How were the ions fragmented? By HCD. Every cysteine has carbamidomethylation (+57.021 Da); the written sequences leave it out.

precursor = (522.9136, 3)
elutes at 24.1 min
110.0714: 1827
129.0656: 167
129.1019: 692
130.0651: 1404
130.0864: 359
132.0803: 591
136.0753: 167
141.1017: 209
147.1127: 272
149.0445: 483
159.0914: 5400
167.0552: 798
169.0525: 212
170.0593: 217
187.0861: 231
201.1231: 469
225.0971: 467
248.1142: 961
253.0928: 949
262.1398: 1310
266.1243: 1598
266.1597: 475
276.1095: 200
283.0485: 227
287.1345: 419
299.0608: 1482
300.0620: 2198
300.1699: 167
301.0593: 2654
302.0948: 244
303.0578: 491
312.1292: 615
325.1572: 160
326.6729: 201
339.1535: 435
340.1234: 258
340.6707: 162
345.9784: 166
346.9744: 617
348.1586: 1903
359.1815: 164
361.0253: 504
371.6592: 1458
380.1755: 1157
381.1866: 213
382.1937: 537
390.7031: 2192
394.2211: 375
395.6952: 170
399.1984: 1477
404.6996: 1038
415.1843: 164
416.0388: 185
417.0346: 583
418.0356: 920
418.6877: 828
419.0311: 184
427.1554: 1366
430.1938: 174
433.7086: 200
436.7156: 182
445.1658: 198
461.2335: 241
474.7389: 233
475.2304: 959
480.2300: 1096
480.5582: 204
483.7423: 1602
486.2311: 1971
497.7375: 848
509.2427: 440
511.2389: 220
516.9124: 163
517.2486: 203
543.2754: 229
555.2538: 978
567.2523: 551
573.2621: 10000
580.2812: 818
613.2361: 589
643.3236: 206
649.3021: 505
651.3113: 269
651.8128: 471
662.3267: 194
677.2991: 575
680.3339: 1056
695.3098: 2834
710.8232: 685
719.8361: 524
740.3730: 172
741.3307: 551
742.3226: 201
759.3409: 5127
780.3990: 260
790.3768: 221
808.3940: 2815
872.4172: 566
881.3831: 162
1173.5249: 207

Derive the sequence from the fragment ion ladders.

Taking the precursor at m/z 522.9136 with its charge of 3+, we get a neutral mass of 1565.719 Da.

y ladder, read from the C-terminal end, beginning with water plus a proton (19.018):
y1 147.1127: +128.0949 = K
y2 262.1398: +115.0271 = D
y3 399.1984: +137.0586 = H
y4 486.2311: +87.0327 = S
y5 573.2621: +87.0310 = S
y6 759.3409: +186.0788 = W
y7 872.4172: +113.0763 = L/I
y? 1173.5249: +301.1077 = a gap, perhaps D + W
What is left from the last y ion to MH+: 393.20 = an open gap

b ladder, starting at 1.007 for a proton, read from the N-terminus:
b? 129.0656: +128.0583 = a gap, perhaps Q, or A + G
b? 266.1243: +137.0587 = H
b? 394.2211: +128.0968 = K
b? 509.2427: +115.0216 = D
b? 580.2812: +71.0385 = A
b? 695.3098: +115.0286 = D
b? 808.3940: +113.0842 = L/I

These steps get as far as (128.0583 Da)HKDADLWSSHDK, leaving the gaps open. Leu and Ile weigh the same, so both are written L.

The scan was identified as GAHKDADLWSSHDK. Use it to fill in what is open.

Gap 128.0583 -> GA (128.059)
Peptide mass: 1565.722 Da (calculated).

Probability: 0.99
Labelled peaks: imm(H) at 110.0714, b2 at 129.0656, y1-H2O at 129.1019, y1-NH3 at 130.0864, y1 at 147.1127, imm(W) at 159.0914, int(SH) at 225.0971, b3-H2O at 248.1142, int(HD) at 253.0928, y2 at 262.1398, b3 at 266.1243, int(HK) at 266.1597, y5²⁺ at 287.1345, int(LW) at 300.1699, int(SSH) at 312.1292, b7-H2O²⁺ at 339.1535, int(SHD) at 340.1234, b7²⁺ at 348.1586, y6-NH3²⁺ at 371.6592, y6²⁺ at 380.1755, y3-H2O at 381.1866, b4 at 394.2211, b8-H2O²⁺ at 395.6952, y3 at 399.1984, b8²⁺ at 404.6996, int(DADL) at 415.1843, int(SSHD) at 427.1554, int(KDAD) at 430.1938, y7²⁺ at 436.7156, y12³⁺ at 480.2300, y4 at 486.2311, b9²⁺ at 497.7375, b5 at 509.2427, p-H2O³⁺ at 516.9124, p-H2O³⁺ iso1 at 517.2486, y5-H2O at 555.2538, y5 at 573.2621, b6 at 580.2812, y11²⁺ at 651.3113, b7-H2O at 677.2991, b7 at 695.3098, b13²⁺ at 710.8232, y12²⁺ at 719.8361, y6-H2O at 741.3307, y6-NH3 at 742.3226, y6 at 759.3409, a8 at 780.3990, b8-H2O at 790.3768, b8 at 808.3940, y7 at 872.4172, y10 at 1173.5249